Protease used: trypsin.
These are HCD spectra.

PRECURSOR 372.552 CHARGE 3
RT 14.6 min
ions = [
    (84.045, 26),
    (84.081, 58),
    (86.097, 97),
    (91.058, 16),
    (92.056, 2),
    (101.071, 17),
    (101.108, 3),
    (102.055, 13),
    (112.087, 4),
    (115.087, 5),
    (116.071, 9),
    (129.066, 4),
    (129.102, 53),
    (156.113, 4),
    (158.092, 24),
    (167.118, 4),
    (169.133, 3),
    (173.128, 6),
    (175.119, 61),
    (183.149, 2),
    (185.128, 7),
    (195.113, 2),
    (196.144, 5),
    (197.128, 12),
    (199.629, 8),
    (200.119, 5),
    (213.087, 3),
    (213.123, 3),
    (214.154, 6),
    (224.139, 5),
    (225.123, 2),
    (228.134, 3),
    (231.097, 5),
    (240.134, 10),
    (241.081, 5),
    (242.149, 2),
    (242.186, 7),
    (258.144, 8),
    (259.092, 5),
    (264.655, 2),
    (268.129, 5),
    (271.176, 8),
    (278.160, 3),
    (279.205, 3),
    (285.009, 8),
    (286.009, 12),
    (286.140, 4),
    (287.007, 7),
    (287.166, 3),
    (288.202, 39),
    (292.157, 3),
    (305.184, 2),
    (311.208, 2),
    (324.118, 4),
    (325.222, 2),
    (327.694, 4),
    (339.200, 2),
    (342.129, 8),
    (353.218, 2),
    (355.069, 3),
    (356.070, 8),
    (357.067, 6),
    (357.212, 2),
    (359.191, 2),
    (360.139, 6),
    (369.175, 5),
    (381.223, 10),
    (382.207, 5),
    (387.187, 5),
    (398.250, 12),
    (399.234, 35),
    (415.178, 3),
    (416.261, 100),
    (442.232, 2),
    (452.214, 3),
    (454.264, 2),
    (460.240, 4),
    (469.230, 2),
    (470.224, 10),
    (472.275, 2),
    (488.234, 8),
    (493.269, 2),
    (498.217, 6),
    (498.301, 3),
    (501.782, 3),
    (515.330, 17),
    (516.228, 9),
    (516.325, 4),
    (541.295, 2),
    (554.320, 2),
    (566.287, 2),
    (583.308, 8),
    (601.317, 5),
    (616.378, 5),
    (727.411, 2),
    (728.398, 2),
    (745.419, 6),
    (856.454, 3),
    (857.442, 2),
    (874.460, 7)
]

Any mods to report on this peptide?
No.

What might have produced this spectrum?
IKEETVQLR - 99%

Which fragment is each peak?
| m/z | ion |
|---|---|
| 84.05 | immonium E-H2O |
| 84.08 | immonium K-NH3 |
| 86.10 | immonium L/I |
| 101.07 | immonium Q |
| 101.11 | immonium K |
| 102.06 | immonium E |
| 112.09 | immonium R-NH3 |
| 158.09 | y1-NH3 |
| 175.12 | y1 |
| 200.12 | y3-NH3++ |
| 213.09 | int ET-H2O |
| 214.15 | int QL-CO |
| 228.13 | int VQ |
| 231.10 | int ET |
| 240.13 | int KE-H2O |
| 241.08 | int EE-H2O |
| 242.15 | int QL |
| 242.19 | b2 |
| 258.14 | int KE |
| 259.09 | int EE |
| 271.18 | y2-NH3 |
| 288.20 | y2 |
| 292.16 | b5-H2O++ |
| 342.13 | int EET-H2O |
| 353.22 | b3-H2O |
| 360.14 | int EET |
| 369.18 | int KEE-H2O |
| 387.19 | int KEE |
| 398.25 | y3-H2O |
| 399.23 | y3-NH3 |
| 416.26 | y3 |
| 488.23 | int KEET |
| 493.27 | y8-NH3++ |
| 498.30 | y4-NH3 |
| 501.78 | y8++ |
| 515.33 | y4 |
| 583.31 | b5-H2O |
| 601.32 | b5 |
| 616.38 | y5 |
| 727.41 | y6-H2O |
| 728.40 | y6-NH3 |
| 745.42 | y6 |
| 856.45 | y7-H2O |
| 857.44 | y7-NH3 |
| 874.46 | y7 |

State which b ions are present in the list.
b2 and b5.

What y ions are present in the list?
y1, y2, y3, y4, y5, y6, y7 and y8.

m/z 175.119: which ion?
Identity of m/z 175.119: y1 - the last residue (R), charge 1+.